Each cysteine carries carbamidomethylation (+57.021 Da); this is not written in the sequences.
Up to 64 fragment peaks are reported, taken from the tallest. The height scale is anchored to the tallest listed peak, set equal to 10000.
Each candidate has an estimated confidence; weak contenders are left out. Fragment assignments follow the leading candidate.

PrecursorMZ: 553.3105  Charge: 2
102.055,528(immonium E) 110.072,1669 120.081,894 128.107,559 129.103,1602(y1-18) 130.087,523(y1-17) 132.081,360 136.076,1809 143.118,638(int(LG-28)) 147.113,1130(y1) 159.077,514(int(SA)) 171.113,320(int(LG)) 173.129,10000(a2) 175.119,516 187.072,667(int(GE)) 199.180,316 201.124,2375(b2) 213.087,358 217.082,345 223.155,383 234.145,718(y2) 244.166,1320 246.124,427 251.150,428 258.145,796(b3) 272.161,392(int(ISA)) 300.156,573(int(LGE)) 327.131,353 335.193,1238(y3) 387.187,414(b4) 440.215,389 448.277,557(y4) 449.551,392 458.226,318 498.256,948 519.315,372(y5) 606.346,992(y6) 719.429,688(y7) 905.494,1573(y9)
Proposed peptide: SLGEISALTSK (99%)
Modifications: none | Formula: C47H84N12O18 | Bonds covered: 9 of 10 | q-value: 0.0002 | Species: Equus caballus | Precursor neutral mass: 1104.606 Da

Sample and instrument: The origin of the sample is Equus caballus. Sample conditions: material: synovial fluid; extract: ProteoMiner depleted. The digest was prepared with trypsin. Measurements were performed with Q Exactive as the instrument.